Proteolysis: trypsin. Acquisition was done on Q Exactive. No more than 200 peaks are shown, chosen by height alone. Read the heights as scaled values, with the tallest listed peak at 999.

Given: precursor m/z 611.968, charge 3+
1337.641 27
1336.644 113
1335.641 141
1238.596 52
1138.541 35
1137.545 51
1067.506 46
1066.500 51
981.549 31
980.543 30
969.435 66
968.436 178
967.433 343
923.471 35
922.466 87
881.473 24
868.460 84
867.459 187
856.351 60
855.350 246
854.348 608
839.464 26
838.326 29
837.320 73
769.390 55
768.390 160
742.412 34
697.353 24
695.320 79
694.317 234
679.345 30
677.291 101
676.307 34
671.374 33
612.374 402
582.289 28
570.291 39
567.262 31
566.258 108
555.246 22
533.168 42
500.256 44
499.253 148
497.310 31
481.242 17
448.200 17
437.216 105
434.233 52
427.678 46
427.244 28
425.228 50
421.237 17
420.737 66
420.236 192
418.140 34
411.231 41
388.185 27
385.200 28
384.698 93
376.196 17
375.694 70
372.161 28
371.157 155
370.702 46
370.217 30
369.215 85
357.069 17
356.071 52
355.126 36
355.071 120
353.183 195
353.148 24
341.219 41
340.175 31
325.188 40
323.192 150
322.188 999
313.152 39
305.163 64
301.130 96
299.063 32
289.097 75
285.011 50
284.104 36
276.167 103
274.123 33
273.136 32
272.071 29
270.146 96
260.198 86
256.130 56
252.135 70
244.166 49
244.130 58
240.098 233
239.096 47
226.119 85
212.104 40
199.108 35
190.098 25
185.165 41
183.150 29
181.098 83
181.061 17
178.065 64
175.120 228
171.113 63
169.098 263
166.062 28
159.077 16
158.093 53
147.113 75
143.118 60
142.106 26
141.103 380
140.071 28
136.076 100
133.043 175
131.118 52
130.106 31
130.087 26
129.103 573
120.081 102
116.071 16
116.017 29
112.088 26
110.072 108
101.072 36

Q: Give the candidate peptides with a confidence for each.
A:
* PASDKPTAVIC(+57.02)QEDFR (confidence 0.99)

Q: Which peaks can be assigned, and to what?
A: 101.072: imm. Q, 112.088: imm. R-NH3, 120.081: imm. F, 133.043: imm. C(cam), 141.103: a2, 142.106: a2 isotope, 143.118: internal-AV-CO, 158.093: y1-NH3, 159.077: internal-AS, 169.098: b2, 171.113: internal-AV, 175.120: y1, 181.098: internal-PT-H2O, 199.108: internal-PT, 244.130: internal-DK, 252.135: internal-PTA-H2O, 256.130: b3, 270.146: internal-PTA, 274.123: internal-IC(+57.02), 289.097: internal-C(+57.02)Q, 305.163: y2-NH3, 322.188: y2, 323.192: y2 isotope, 340.175: b7-H2O++, 353.148: b4-H2O, 369.215: internal-PTAV, 370.217: internal-PTAV isotope, 371.157: b4, 372.161: b4 isotope, 375.694: b8-H2O++, 376.196: b8-H2O++ isotope, 384.698: b8++, 385.200: b8++ isotope, 418.140: internal-C(+57.02)QE, 425.228: b9-H2O++, 427.678: y6++, 434.233: b9++, 437.216: y3, 481.242: b5-H2O, 499.253: b5, 500.256: b5 isotope, 533.168: internal-C(+57.02)QED, 566.258: y4, 567.262: y4 isotope, 676.307: y5-H2O, 677.291: y5-NH3, 679.345: b7-H2O, 694.317: y5, 695.320: y5 isotope, 697.353: b7, 768.390: b8, 769.390: b8 isotope, 837.320: y6-NH3, 838.326: y6-NH3 isotope, 839.464: a9, 854.348: y6, 855.350: y6 isotope, 856.351: y6 2nd isotope, 867.459: b9, 868.460: b9 isotope, 967.433: y7, 968.436: y7 isotope, 969.435: y7 2nd isotope, 980.543: b10, 981.549: b10 isotope, 1066.500: y8, 1067.506: y8 isotope, 1137.545: y9, 1138.541: y9 isotope, 1238.596: y10, 1335.641: y11, 1336.644: y11 isotope, 1337.641: y11 2nd isotope